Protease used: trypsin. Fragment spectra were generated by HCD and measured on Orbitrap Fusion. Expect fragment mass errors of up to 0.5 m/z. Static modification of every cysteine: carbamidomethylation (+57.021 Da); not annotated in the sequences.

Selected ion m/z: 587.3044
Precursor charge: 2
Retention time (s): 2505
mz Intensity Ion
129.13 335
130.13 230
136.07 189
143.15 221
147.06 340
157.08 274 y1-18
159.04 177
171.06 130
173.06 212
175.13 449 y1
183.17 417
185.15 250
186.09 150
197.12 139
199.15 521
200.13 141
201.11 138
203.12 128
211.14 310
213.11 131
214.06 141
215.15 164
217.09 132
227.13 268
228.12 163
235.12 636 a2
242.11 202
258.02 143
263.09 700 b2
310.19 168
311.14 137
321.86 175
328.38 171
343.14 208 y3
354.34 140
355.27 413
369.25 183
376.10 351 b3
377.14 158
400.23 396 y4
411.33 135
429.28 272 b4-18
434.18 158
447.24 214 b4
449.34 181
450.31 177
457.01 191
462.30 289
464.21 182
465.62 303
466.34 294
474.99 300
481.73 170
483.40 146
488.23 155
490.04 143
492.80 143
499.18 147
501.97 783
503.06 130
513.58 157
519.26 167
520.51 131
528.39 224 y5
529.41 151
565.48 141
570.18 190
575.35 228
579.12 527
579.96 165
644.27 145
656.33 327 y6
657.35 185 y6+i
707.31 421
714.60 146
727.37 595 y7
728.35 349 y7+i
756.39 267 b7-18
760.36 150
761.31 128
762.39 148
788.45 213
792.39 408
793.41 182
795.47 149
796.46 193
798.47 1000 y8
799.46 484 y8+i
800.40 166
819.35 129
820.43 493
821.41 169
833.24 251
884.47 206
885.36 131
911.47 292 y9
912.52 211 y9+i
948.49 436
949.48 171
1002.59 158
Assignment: DFLAAQQGPAR, 99%
PTMs: none | Molecular formula: C51H80N16O16 | Mass error: +0.4 ppm | Cleavages seen: 8 of 10 | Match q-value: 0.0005 | Observed mass: 1172.594 Da | Order not fixed by the main ion series: D1-F2, P9-A10